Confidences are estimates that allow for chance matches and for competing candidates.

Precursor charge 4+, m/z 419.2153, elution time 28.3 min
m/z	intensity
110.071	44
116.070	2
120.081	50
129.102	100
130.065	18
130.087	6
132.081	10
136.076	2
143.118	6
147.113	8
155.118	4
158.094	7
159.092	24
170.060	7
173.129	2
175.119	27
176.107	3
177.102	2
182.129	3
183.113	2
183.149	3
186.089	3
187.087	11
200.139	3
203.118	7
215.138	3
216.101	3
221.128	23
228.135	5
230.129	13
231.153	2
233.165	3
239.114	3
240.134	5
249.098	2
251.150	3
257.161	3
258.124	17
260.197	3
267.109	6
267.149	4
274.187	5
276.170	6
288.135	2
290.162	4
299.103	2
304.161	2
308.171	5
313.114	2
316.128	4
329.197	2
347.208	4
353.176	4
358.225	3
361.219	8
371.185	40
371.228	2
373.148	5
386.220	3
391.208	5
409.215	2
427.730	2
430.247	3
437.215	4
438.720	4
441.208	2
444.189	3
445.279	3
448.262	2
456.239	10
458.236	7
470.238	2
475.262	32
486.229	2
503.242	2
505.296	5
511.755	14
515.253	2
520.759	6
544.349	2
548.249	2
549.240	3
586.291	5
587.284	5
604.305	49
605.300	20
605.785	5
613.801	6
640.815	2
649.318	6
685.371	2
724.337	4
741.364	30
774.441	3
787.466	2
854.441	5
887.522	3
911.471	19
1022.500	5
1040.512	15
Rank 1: TFKAWEGLHENSVR
Confidence: firm
Mods: none
Molecular formula: C75H112N22O22
Intensity explained: 62%
Bond coverage: 11 of 13
Measured neutral mass: 1672.832 Da
Annotated peaks:
110.071 → H immonium
120.081 → F immonium
158.094 → y1-NH3
159.092 → W immonium
175.119 → y1
200.139 → internal KA
221.128 → a2
230.129 → internal AW-CO
239.114 → internal HE-CO
249.098 → internal HE-H2O
251.150 → internal LH
257.161 → y2-NH3
258.124 → internal AW
267.109 → internal HE
274.187 → y2
276.170 → internal FK
288.135 → internal WE-CO
308.171 → internal GLH
316.128 → internal WE
347.208 → internal FKA
361.219 → y3
371.185 → y6(2+)
373.148 → internal WEG
386.220 → internal KAW
427.730 → y7(2+)
430.247 → b4-H2O
437.215 → internal EGLH
444.189 → internal AWEG
456.239 → y8(2+)
458.236 → y4-NH3
475.262 → y4
511.755 → y9-H2O(2+)
520.759 → y9(2+)
586.291 → y5-H2O
587.284 → y5-NH3
604.305 → y5
613.801 → y10(2+)
649.318 → y11(2+)
724.337 → y6-NH3
741.364 → y6
854.441 → y7
911.471 → y8
1022.500 → y9-H2O
1040.512 → y9

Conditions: Experimental condition: run type: standard. Acquired with HCD fragmentation. No biological sample was used; the peptides were synthesised.